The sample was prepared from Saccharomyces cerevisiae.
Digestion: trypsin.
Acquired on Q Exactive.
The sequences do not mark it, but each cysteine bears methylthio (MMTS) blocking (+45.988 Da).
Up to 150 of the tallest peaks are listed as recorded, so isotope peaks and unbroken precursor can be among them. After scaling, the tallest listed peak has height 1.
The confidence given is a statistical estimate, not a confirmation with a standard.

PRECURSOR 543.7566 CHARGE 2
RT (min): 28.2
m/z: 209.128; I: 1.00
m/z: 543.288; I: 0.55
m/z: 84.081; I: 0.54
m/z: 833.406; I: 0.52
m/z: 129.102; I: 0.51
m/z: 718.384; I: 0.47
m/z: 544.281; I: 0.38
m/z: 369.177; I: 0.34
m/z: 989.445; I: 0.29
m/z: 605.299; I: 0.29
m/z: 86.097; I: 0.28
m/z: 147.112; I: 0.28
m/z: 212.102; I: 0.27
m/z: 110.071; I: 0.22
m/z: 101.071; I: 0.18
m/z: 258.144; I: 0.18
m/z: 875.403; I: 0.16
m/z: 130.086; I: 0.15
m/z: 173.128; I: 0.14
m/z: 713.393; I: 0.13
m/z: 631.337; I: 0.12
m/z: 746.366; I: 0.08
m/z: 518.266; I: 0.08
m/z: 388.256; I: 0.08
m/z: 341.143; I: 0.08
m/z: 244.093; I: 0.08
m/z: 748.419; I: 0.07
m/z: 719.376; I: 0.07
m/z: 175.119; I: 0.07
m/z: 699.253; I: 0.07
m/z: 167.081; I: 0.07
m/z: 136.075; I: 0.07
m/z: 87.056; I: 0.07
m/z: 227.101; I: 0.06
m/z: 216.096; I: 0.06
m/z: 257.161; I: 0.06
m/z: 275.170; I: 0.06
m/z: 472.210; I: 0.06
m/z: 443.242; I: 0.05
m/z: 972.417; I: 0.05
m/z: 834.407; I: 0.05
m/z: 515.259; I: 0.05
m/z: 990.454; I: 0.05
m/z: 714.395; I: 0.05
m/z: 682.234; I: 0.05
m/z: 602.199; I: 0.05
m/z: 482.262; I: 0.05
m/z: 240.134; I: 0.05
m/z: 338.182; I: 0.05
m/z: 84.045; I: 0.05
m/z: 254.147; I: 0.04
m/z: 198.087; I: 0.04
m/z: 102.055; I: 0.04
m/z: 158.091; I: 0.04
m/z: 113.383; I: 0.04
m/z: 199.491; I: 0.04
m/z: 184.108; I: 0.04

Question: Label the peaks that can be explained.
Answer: y1 +K (147.112), y2 +Q (275.170), y3 +L (388.256), y5 +NE (631.337), y6 +D (746.366), y7 +E (875.403), y8 +N (989.445), b2 +PN (212.102), b3 +E (341.143), b6 +DNE (699.253), y1-H2O (129.102), y1-NH3 (130.086), y2-H2O (257.161), y2-NH3 (258.144), y8-NH3 (972.417), b6-NH3 (682.234), a2 (184.108), Imm-E-H2O (84.045), Imm-K-NH3 (84.081), Imm-L/I (86.097), Imm-N (87.056), Imm-Q (101.071), Imm-E (102.055), y8 M+1 (990.454)

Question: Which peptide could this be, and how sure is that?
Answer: PNEDNELQK (0.99)